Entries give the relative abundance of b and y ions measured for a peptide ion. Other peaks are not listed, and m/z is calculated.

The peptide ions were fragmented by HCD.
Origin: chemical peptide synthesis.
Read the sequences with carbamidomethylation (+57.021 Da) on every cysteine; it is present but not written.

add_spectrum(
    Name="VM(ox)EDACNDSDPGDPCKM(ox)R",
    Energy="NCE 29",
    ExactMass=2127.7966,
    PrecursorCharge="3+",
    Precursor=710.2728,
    mzs=[175.12, 247.11, 354.17, 376.15, 411.68, 440.19, 450.25, 488.72, 491.18, 546.23, 562.22, 589.75, 610.28, 647.26, 704.29, 707.33, 722.25, 784.30, 819.82, 822.36, 836.29, 877.33, 879.38, 941.85, 976.43, 1015.37, 1091.46, 1153.38, 1178.49, 1293.52, 1407.56],
    intensities=[0.02, 0.24, 0.20, 0.06, 0.02, 0.02, 0.02, 1.00, 0.07, 0.02, 0.05, 0.06, 0.01, 0.05, 0.11, 0.38, 0.03, 0.16, 0.20, 0.02, 0.02, 0.20, 0.04, 0.49, 0.38, 0.09, 0.03, 0.06, 0.04, 0.02, 0.01],
    ann=["y1", "b2", "y5++", "b3", "y6++", "y7++", "y3", "y8++", "b4", "y9++", "b5", "y10++", "y4", "y11++", "y12++", "y5", "b6", "y13++", "y14++", "y6", "b7", "y15++", "y7", "y16++", "y8", "y17++", "y9", "b10", "y10", "y11", "y12"]
)

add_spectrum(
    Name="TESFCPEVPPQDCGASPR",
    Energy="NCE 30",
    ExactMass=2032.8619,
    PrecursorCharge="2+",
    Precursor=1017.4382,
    mzs=[175.12, 231.10, 272.17, 318.13, 359.20, 465.20, 494.22, 542.75, 592.28, 625.23, 647.29, 705.33, 762.32, 785.34, 851.32, 950.39, 987.43, 1084.48, 1183.55, 1312.59, 1409.65, 1569.68],
    intensities=[0.01, 0.05, 0.03, 0.04, 0.02, 0.02, 0.01, 0.10, 0.01, 0.03, 0.09, 0.01, 0.01, 0.01, 0.03, 0.03, 0.06, 1.00, 0.06, 0.01, 0.27, 0.02],
    ann=["y1", "b2", "y2", "b3", "y3", "b4", "y9++", "y10++", "y11++", "b5", "y6", "y13++", "y7", "y14++", "b7", "b8", "y9", "y10", "y11", "y12", "y13", "y14"]
)

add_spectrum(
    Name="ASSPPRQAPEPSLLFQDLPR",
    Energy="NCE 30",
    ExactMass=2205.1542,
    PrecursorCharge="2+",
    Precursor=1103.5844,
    mzs=[175.12, 272.17, 343.16, 385.26, 500.28, 596.32, 628.34, 716.38, 724.37, 775.41, 795.41, 911.46, 968.00, 981.03, 1021.51, 1024.55, 1068.07, 1185.66, 1411.76, 1431.76, 1482.80, 1578.83, 1610.85, 1821.91, 1935.00],
    intensities=[0.09, 0.23, 0.03, 1.00, 0.04, 0.06, 0.03, 0.03, 0.04, 0.03, 0.08, 0.04, 0.04, 0.19, 0.33, 0.04, 0.02, 0.31, 0.16, 0.05, 0.08, 0.02, 0.05, 0.35, 0.04],
    ann=["y1", "y2", "b4", "y3", "y4", "b6", "y5", "b14++", "b7", "y6", "b8", "b17++", "b18++", "y17++", "b10", "y18++", "y19++", "y10", "y12", "b14", "y13", "b15", "y14", "b17", "b18"]
)

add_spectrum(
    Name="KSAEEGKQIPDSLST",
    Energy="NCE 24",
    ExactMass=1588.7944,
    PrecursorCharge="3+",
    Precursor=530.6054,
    mzs=[120.07, 207.10, 216.13, 287.17, 320.18, 365.69, 407.21, 416.21, 429.72, 486.26, 534.79, 545.26, 592.30, 602.28, 619.29, 635.82, 692.36, 730.37, 735.88, 858.43, 971.52, 1270.63],
    intensities=[0.88, 1.00, 0.03, 0.05, 0.01, 0.02, 0.01, 0.07, 0.10, 0.62, 0.04, 0.10, 0.16, 0.04, 0.18, 0.66, 0.89, 0.06, 0.46, 0.02, 0.06, 0.01],
    ann=["y1", "y2", "b2", "b3", "y3", "b7++", "y4", "b4", "b8++", "b9++", "b10++", "b5", "b11++", "b6", "y6", "b12++", "b13++", "b7", "b14++", "b8", "b9", "b12"]
)

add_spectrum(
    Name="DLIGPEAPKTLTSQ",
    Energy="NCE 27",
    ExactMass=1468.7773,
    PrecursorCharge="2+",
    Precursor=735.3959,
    mzs=[147.08, 229.12, 234.11, 335.16, 342.20, 399.22, 448.24, 536.29, 549.29, 564.80, 618.85, 621.34, 625.32, 662.36, 677.38, 696.36, 774.44, 845.47, 974.52, 1022.55, 1071.57, 1128.59, 1135.64, 1236.68, 1241.67, 1323.72],
    intensities=[0.45, 0.84, 0.61, 0.14, 0.27, 0.21, 0.02, 0.78, 0.02, 0.38, 0.02, 0.32, 0.03, 0.03, 0.04, 0.17, 0.82, 0.28, 0.07, 0.02, 0.55, 1.00, 0.11, 0.11, 0.04, 0.06],
    ann=["y1", "b2", "y2", "y3", "b3", "b4", "y4", "y10++", "y5", "y11++", "b12++", "y12++", "b6", "b13++", "y6", "b7", "y7", "y8", "y9", "b10", "y10", "y11", "b11", "b12", "y12", "b13"]
)

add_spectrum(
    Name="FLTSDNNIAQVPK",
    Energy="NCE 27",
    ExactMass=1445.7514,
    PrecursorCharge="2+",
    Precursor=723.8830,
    mzs=[147.11, 244.17, 261.16, 343.23, 362.21, 449.24, 471.29, 499.77, 542.33, 543.28, 564.27, 593.81, 650.35, 655.41, 678.31, 769.46, 792.35, 883.50, 905.44, 976.47, 998.53, 1085.56, 1104.53, 1186.61, 1203.60, 1299.69],
    intensities=[0.04, 0.99, 0.59, 0.25, 0.16, 0.01, 0.11, 0.01, 0.34, 0.01, 0.03, 0.22, 0.06, 0.10, 0.01, 0.09, 0.03, 0.18, 0.06, 0.02, 0.23, 0.48, 0.05, 1.00, 0.11, 0.02],
    ann=["y1", "y2", "b2", "y3", "b3", "b4", "y4", "y9++", "y5", "y10++", "b5", "y11++", "y12++", "y6", "b6", "y7", "b7", "y8", "b8", "b9", "y9", "y10", "b10", "y11", "b11", "y12"]
)